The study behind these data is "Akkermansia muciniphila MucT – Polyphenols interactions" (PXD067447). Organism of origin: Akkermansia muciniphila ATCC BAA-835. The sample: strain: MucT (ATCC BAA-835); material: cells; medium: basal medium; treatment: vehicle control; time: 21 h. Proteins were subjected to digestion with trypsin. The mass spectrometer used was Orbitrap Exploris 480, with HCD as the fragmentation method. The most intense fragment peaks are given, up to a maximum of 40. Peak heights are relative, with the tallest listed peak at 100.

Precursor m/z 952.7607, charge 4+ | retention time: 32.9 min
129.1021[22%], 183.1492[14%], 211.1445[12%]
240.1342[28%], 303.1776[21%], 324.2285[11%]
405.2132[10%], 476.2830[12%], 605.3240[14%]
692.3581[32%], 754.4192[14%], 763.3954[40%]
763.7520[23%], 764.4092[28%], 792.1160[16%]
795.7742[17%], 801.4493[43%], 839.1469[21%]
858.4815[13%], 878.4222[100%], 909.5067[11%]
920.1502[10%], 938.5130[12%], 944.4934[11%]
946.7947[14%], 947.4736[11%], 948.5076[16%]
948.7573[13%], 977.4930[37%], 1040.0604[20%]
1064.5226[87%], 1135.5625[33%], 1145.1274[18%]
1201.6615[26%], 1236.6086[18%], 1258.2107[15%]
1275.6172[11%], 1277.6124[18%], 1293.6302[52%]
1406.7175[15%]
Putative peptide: EKFNAVVNKIQELHDKGQPILIGTASVDASETLSR
Conf.: highly likely, 90%
Modifications: none
Explained intensity: 78%
Protein: Protein translocase subunit SecA (secA, B2UPV6)
Order not shown by the fragments: E1-F3, N4-Q18, P19-I20, T32-R35
Labelled peaks:
183.1492  PI-CO internal
211.1445  PI internal
240.1342  b2-H2O+
324.2285  PIL internal
405.2132  b3+
476.2830  y4+
605.3240  y5+
692.3581  y6+
763.3954  y7+
763.7520  b20+++
801.4493  b21+++
839.1469  b22+++
878.4222  y8+
938.5130  b16-H2O++
948.5076  precursor-NH3++++
948.7573  precursor-NH3++++ M+1
977.4930  y9+
1040.0604  b18++
1064.5226  y10+
1135.5625  y11+
1145.1274  b20++
1201.6615  b21++
1236.6086  y12+
1258.2107  b22++
1275.6172  y13-H2O+
1293.6302  y13+
1406.7175  y14+